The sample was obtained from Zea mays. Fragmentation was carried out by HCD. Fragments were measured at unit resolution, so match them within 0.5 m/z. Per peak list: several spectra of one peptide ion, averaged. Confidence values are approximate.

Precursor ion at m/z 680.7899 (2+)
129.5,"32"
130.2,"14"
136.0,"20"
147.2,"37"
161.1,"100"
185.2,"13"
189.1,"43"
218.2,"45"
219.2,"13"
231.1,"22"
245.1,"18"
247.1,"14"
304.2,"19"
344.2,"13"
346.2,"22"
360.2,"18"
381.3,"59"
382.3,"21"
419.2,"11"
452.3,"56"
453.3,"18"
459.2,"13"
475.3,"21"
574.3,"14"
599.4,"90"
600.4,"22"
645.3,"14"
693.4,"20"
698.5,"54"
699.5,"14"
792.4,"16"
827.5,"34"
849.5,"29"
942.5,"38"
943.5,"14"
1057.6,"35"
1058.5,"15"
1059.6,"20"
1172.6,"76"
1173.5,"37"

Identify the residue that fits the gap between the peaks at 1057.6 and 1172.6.
With a residue mass of 115.0, aspartate (D) matches the gap of 115.0.

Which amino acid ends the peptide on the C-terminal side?
Residue: lysine (K).

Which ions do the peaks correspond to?
147.2  y1
218.2  y2
381.3  y3
452.3  y4
599.4  y5
698.5  y6
827.5  y7
942.5  y8
1057.6  y9
1172.6  y10
189.1  b2
304.2  b3
419.2  b4
645.3  b6-H2O
161.1  a2
136.0  imm(Y)
382.3  y3 iso1
453.3  y4 iso1
600.4  y5 iso1
699.5  y6 iso1
943.5  y8 iso1
1058.5  y9 iso1
1173.5  y10 iso1

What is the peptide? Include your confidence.
GMDDDEVFAYAK
How sure: 0.99

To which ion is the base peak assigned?
That peak, m/z 161.1, is a2: the first 2 residues (GM), charge 1+, minus CO.

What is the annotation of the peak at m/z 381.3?
It is y3 at m/z 381.3: the last 3 residues (YAK), charge 1+.

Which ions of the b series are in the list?
b2, b3 and b4.

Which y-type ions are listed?
y1, y2, y3, y4, y5, y6, y7, y8, y9 and y10.